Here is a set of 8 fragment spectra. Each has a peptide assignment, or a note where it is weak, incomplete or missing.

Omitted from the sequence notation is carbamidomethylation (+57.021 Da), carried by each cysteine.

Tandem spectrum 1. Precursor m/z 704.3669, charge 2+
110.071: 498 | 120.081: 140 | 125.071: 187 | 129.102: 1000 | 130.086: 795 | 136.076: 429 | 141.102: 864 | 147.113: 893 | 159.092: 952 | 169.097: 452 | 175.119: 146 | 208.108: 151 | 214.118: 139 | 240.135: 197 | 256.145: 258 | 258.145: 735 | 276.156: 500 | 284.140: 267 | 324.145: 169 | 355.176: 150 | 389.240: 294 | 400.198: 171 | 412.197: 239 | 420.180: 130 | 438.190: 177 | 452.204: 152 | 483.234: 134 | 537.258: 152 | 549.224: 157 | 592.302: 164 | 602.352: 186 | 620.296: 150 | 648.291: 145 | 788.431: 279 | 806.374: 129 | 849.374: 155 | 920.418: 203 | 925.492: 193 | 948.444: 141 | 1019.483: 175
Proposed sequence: APWQHWNVLEK, firm
Formula: C67H94N18O16
Monoisotopic mass: 1406.7095 Da
Peak identities: y1 at 147.113 | y2 at 276.156 | y3 at 389.240 | y5 at 602.352 | y6 at 788.431 | y7 at 925.492 | b2 at 169.097 | b3 at 355.176 | b4 at 483.234 | b5 at 620.296 | b6 at 806.374 | b7 at 920.418 | b8 at 1019.483 | y1-H2O at 129.102 | y1-NH3 at 130.086 | y2-H2O at 258.145 | b7-NH3^2+ at 452.204 | a2 at 141.102 | a5 at 592.302 | internal NV at 214.118 | internal PW-CO at 256.145 | internal PW at 284.140 | internal HW at 324.145 | internal WNV at 400.198 | internal PWQ at 412.197 | internal HWN at 438.190 | internal HWNV at 537.258 | internal PWQHWN at 849.374 | imm. H at 110.071 | imm. W at 159.092

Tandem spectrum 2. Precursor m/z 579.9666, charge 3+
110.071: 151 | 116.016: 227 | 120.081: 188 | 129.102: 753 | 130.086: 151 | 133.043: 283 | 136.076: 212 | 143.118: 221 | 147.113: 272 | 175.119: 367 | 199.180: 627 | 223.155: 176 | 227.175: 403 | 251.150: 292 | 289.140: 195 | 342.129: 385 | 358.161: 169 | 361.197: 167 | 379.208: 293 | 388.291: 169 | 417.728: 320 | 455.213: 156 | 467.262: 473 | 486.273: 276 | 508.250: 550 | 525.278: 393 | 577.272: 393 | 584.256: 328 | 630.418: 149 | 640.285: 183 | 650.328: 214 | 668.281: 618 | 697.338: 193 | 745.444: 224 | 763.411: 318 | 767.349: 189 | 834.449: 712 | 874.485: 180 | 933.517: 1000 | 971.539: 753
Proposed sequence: HIQECVPEDLELKK, firm
Formula: C75H124N20O25S
Monoisotopic mass: 1736.8767 Da
Peak identities: y1 at 147.113 | y3 at 388.291 | y5 at 630.418 | y6 at 745.444 | y7 at 874.485 | y8 at 971.539 | y8^2+ at 486.273 | b2 at 251.150 | b3 at 379.208 | b4 at 508.250 | b5 at 668.281 | b6 at 767.349 | y1-H2O at 129.102 | y1-NH3 at 130.086 | b3-H2O at 361.197 | a2 at 223.155 | a5 at 640.285 | internal PED at 342.129 | internal EDL at 358.161 | internal PEDL at 455.213 | internal PEDLE at 584.256 | internal PEDLEL at 697.338 | imm. H at 110.071 | imm. C(cam) at 133.043

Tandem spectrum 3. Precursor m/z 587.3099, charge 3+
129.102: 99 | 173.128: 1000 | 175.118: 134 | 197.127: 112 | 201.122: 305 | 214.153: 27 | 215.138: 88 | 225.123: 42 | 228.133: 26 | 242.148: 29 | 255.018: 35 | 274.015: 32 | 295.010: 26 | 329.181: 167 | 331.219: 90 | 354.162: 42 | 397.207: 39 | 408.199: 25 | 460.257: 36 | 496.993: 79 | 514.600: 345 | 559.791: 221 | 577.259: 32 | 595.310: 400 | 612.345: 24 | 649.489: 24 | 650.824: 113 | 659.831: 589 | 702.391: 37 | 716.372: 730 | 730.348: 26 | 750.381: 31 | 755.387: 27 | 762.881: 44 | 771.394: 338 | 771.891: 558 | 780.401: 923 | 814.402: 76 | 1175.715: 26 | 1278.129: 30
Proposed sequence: TVQIEASTVEIEERGV, fair
Peak identities: y4 at 460.257 | y6 at 702.391 | y10^2+ at 559.791 | y11^2+ at 595.310 | y12^2+ at 659.831 | y13^2+ at 716.372 | y14^2+ at 780.401 | b2 at 201.122 | b3 at 329.181 | y7-NH3 at 814.402 | y12-H2O^2+ at 650.824 | y14-H2O^2+ at 771.394 | y14-NH3^2+ at 771.891 | a2 at 173.128

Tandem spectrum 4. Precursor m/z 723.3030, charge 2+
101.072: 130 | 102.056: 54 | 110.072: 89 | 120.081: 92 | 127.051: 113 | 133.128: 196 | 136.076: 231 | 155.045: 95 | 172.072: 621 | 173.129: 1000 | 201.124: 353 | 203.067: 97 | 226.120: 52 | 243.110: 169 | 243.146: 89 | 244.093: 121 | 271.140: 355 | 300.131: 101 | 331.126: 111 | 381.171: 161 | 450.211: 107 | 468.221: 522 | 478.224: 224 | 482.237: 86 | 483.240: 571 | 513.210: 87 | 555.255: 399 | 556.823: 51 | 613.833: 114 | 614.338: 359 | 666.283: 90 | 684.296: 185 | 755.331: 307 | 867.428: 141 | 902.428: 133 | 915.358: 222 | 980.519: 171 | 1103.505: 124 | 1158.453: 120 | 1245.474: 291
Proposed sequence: SISDQCAESPAGHS, firm
Formula: C56H88N18O25S
Monoisotopic mass: 1444.5889 Da
Peak identities: y2 at 243.110 | y3 at 300.131 | y5 at 468.221 | y6 at 555.255 | y7 at 684.296 | y8 at 755.331 | y9 at 915.358 | y11 at 1158.453 | y12 at 1245.474 | b2 at 201.124 | y5-H2O at 450.211 | y7-H2O at 666.283 | y10-H2O^2+ at 513.210 | a2 at 173.129 | internal SD at 203.067 | internal PAG at 226.120 | internal DQ at 244.093 | internal SDQ at 331.126 | imm. Q at 101.072 | imm. E at 102.056 | imm. H at 110.072

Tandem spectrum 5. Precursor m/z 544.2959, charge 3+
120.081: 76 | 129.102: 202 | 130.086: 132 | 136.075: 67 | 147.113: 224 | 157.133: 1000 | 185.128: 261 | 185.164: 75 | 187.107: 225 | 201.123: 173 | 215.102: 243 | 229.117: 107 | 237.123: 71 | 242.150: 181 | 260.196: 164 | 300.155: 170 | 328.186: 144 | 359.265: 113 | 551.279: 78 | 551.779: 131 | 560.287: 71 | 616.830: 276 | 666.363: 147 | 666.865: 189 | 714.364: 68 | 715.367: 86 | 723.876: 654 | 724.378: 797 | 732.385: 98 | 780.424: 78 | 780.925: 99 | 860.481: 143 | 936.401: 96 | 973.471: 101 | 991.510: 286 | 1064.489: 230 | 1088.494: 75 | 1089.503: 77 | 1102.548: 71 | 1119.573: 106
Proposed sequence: ALDVLQMKEEDVLK, firm
Formula: C71H123N17O24S
Monoisotopic mass: 1629.8648 Da
Peak identities: y1 at 147.113 | y2 at 260.196 | y3 at 359.265 | y6 at 732.385 | y7 at 860.481 | y8 at 991.510 | y9 at 1119.573 | y9^2+ at 560.287 | y10^2+ at 616.830 | y11^2+ at 666.363 | y12^2+ at 723.876 | y13^2+ at 780.424 | b2 at 185.128 | b3 at 300.155 | y1-H2O at 129.102 | y1-NH3 at 130.086 | y6-H2O at 714.364 | y9-NH3 at 1102.548 | y9-H2O^2+ at 551.279 | y9-NH3^2+ at 551.779 | y12-NH3^2+ at 715.367 | a2 at 157.133 | internal DV-CO at 187.107 | internal LD-CO at 201.123 | internal DV at 215.102 | internal LD at 229.117 | internal LQ at 242.150 | internal LDV at 328.186 | y11^2+ isotope at 666.865 | y12^2+ isotope at 724.378 | y13^2+ isotope at 780.925

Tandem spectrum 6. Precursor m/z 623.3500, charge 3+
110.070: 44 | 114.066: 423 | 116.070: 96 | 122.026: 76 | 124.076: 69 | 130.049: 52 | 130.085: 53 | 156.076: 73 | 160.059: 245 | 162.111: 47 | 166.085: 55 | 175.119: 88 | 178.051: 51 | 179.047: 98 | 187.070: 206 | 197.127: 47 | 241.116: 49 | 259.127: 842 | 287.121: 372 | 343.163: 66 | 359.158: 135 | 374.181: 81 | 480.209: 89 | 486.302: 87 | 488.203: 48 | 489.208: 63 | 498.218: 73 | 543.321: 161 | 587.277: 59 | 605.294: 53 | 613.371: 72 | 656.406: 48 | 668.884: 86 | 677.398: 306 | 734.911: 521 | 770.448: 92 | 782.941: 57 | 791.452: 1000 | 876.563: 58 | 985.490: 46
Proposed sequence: [+43.0058]-GSVIDQSRVLNLGPITR, firm
Formula: C79H138N26O26
Monoisotopic mass: 1867.0276 Da
Peak identities: y1 at 175.119 | y4 at 486.302 | y5 at 543.321 | y6 at 656.406 | y7 at 770.448 | y11^2+ at 613.371 | y12^2+ at 677.398 | y13^2+ at 734.911 | y14^2+ at 791.452 | y12-NH3^2+ at 668.884 | y14-NH3^2+ at 782.941

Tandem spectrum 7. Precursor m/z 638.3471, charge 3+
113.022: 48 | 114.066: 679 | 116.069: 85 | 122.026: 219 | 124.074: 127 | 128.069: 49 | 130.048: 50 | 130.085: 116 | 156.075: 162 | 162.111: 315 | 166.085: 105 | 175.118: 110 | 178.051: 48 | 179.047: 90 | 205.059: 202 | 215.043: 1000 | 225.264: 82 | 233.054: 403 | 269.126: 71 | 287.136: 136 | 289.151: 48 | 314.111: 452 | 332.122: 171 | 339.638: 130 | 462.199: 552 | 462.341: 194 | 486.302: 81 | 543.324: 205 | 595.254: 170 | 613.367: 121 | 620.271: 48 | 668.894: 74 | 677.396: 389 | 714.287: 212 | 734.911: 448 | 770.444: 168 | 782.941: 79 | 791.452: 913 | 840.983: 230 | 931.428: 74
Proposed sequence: SGSVIDQSRVLNLGPITR via the M+1 peak, good
Formula: C81H142N26O27
Monoisotopic mass: 1911.0538 Da
Peak identities: y1 at 175.118 | y4 at 486.302 | y5 at 543.324 | y7 at 770.444 | y11^2+ at 613.367 | y12^2+ at 677.396 | y13^2+ at 734.911 | y14^2+ at 791.452 | y15^2+ at 840.983 | y14-NH3^2+ at 782.941

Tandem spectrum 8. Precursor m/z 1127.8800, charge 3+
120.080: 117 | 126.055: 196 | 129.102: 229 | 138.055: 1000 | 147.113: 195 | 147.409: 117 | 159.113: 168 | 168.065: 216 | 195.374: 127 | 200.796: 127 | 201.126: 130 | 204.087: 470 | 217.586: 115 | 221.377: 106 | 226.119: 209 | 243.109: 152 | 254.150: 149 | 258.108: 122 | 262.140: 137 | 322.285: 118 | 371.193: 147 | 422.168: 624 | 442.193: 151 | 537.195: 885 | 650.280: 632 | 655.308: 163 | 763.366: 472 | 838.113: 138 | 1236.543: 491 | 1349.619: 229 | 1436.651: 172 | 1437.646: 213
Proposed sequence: SVTGNVEGQWFLN[+0.9840]QGTLLSLSEQELLDCDK, speculative / SVTGNVEGQWFLNQGTLLSLSEQELLDCDK via the M+1 peak, speculative / SVTGN[+0.9840]VEGQWFLNQGTLLSLSEQELLDCDK, speculative / SVTGNVEGQWFLNQ[+0.9840]GTLLSLSEQELLDCDK, speculative
Peak identities, assuming the first: y1 at 147.113 | y2 at 262.140 | y3 at 422.168 | y4 at 537.195 | y5 at 650.280 | y6 at 763.366 | y10 at 1236.543 | y11 at 1349.619 | y12 at 1436.651 | y1-H2O at 129.102 | b5-NH3 at 442.193 | a2 at 159.113 | internal EQ at 258.108 | internal QEL at 371.193 | imm. F at 120.080 | y12 isotope at 1437.646

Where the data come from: Taxonomy: Homo sapiens. Fragmentation type: HCD.